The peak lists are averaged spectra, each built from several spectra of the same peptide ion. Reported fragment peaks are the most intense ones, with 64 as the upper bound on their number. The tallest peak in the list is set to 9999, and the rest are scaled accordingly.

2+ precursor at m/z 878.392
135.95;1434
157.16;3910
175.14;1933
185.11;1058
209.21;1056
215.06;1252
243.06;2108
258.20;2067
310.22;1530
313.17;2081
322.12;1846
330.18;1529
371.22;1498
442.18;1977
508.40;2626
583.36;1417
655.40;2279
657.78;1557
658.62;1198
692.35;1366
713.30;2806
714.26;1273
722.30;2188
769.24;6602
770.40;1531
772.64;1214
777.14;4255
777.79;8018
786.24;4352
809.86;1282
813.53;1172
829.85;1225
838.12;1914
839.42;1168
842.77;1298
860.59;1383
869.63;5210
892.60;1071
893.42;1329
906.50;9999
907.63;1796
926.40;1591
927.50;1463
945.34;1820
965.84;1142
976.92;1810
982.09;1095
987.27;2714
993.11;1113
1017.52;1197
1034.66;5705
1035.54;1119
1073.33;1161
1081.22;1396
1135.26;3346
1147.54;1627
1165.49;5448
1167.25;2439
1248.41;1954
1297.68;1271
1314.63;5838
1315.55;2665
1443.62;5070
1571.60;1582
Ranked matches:
1. ALQEC(mmts)MQHNFSVFR 99%
Elemental formula: C75H114N22O21S3 | Matched intensity: 58% | Bond coverage: 11 of 13 | Protein match: Succinate dehydrogenase flavoprotein subunit (sdhA, P0AC41) | Residues: 462-475 | Species: Escherichia coli
Peaks accounted for:
| m/z | ion |
|---|---|
| 175.14 | y1 |
| 322.12 | y2 |
| 508.40 | y4 |
| 655.40 | y5 |
| 769.24 | y6 |
| 906.50 | y7 |
| 1034.66 | y8 |
| 1165.49 | y9 |
| 583.36 | y9++ |
| 1314.63 | y10 |
| 657.78 | y10++ |
| 1443.62 | y11 |
| 1571.60 | y12 |
| 786.24 | y12++ |
| 185.11 | b2 |
| 313.17 | b3 |
| 442.18 | b4 |
| 722.30 | b6 |
| 987.27 | b8 |
| 1248.41 | b10 |
| 1017.52 | y8-NH3 |
| 1147.54 | y9-H2O |
| 157.16 | a2 |
| 869.63 | parent-H2O++ |
| 770.40 | y6 M+1 |
| 907.63 | y7 M+1 |
| 1035.54 | y8 M+1 |
| 1315.55 | y10 M+1 |

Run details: Sample species: Escherichia coli. Precursor fragmentation: HCD. The fragment scans are low resolution (about ±0.5 m/z).